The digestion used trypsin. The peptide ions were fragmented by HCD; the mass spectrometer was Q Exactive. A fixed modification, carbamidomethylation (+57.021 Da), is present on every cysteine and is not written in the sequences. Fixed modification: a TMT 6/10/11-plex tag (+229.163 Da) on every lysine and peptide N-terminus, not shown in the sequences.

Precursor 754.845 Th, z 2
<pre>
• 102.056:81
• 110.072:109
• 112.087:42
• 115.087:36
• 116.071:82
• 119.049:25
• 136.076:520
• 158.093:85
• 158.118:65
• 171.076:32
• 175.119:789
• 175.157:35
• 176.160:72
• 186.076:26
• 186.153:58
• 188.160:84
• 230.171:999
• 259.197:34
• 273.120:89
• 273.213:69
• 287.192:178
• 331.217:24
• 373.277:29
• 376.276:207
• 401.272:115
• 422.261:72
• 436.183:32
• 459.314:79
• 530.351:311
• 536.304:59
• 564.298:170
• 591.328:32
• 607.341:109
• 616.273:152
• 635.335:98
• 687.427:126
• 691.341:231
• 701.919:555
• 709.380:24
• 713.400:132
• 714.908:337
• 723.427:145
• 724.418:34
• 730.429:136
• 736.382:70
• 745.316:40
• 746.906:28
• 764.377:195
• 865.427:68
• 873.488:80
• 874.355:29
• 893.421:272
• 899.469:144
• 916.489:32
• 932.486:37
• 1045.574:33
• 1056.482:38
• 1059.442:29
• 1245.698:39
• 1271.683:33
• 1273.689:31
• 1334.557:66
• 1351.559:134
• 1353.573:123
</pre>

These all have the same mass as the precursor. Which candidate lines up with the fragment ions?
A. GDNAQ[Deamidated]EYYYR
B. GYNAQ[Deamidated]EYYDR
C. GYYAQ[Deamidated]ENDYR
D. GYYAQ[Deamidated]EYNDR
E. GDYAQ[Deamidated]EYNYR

Choice B, GYNAQ[Deamidated]EYYDR.

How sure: confident
Fragment matches: 175.119 y1, 616.273 y4, 745.316 y5, 874.355 y6, 1059.442 y8, 287.192 b1, 564.298 b3, 635.335 b4, 764.377 b5, 893.421 b6, 1056.482 b7, 158.093 y1-NH3, 273.120 y2-NH3, 436.183 y3-NH3, 259.197 a1, 422.261 a2, 536.304 a3, 607.341 a4, 736.382 a5, 865.427 a6, 102.056 Imm-E, 112.087 Imm-R-NH3, 136.076 Imm-Y, 230.171 whole tag